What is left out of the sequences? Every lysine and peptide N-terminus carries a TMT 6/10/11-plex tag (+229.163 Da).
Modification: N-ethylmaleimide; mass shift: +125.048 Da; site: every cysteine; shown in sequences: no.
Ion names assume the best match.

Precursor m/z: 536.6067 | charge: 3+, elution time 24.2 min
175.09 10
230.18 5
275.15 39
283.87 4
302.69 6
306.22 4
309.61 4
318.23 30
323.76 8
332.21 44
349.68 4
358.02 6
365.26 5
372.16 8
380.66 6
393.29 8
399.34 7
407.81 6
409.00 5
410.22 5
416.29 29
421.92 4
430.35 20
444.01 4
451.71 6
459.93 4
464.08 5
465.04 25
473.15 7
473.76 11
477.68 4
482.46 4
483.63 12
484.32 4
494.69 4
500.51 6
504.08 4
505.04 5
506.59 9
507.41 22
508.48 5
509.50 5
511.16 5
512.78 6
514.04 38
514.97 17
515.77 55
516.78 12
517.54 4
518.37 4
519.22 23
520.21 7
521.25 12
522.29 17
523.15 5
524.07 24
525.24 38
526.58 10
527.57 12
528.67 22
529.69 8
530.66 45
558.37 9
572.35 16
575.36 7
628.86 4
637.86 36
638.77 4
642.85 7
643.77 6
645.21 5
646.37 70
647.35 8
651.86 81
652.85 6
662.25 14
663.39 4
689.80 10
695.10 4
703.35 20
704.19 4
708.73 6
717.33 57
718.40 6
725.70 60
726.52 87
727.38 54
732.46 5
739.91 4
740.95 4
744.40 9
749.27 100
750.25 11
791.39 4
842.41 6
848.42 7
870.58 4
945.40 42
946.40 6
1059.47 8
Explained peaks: 175.09 [y1], 306.22 [y2], 662.25 [y4], 749.27 [y5], 848.42 [y6], 945.40 [y7], 1059.47 [y8], 393.29 [b1], 275.15 [b2^2+], 332.21 [b3^2+], 430.35 [b5^2+], 651.86 [b8^2+], 717.33 [b9^2+], 646.37 [b3-NH3], 365.26 [a1], 465.04 [b6-H2O^2+ or y7-NH3^2+], 521.25 [a2 or y8-H2O^2+], 647.35 [b3-NH3 13C], 750.25 [y5 13C]
Top candidate: YRNPVSQCMR (confident, 99%)
Chemical formula: C65[13C]4H111N20[15N]O19S2 | Calculated monoisotopic mass: 1606.7911 Da | Share of listed intensity explained: 36% | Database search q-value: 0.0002 | Source protein: TAR DNA-binding protein 43 (Tardbp, Q921F2) | Position in protein: 43-52 | Measured neutral mass: 1606.798 Da | Order not fixed by the main ion series: Q7-C8

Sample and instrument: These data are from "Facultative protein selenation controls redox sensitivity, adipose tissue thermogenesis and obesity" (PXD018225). This sample is of Mus musculus origin. The enzyme used for digestion was trypsin. Measured on LTQ Orbitrap Velos (CID). Low-resolution MS/MS; allow 0.5 m/z on fragment masses.